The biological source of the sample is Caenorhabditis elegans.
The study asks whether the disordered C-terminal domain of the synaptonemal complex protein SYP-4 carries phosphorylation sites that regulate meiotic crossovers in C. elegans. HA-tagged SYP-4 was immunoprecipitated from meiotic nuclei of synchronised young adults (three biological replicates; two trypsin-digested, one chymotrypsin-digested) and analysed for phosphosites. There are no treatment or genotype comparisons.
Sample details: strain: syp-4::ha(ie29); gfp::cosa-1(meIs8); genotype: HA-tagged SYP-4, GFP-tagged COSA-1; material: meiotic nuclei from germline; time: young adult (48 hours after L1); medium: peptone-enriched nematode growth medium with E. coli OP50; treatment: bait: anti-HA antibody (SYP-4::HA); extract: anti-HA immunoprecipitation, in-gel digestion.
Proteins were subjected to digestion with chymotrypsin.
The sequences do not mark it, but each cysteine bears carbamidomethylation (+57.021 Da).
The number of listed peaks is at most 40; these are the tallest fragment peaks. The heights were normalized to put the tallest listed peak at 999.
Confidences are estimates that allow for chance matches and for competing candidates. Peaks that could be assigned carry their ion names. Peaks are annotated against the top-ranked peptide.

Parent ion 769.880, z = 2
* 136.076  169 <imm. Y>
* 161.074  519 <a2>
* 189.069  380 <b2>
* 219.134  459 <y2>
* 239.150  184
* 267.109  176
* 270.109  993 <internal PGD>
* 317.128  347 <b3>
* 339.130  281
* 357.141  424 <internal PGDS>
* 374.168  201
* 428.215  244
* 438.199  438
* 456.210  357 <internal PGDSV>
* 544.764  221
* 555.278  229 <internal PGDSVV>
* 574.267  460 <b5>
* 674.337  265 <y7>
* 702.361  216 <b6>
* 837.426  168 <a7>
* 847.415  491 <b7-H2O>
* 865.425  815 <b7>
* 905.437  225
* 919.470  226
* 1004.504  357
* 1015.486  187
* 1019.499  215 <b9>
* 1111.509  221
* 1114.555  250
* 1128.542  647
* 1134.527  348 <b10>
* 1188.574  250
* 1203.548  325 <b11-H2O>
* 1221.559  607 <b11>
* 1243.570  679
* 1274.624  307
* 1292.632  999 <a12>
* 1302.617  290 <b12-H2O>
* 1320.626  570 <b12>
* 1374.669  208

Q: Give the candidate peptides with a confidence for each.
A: {"GMQKEKYPGDSVVT": "very strong, 99%"}

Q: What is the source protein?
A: Propionyl-CoA carboxylase beta chain, mitochondrial (pccb-1, Q20676), residues 92 to 105.

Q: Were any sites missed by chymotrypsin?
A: It has none.

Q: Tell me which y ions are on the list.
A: y2 and y7.

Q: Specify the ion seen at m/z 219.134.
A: m/z 219.134: y2, the last 2 residues (VT), charge 1+.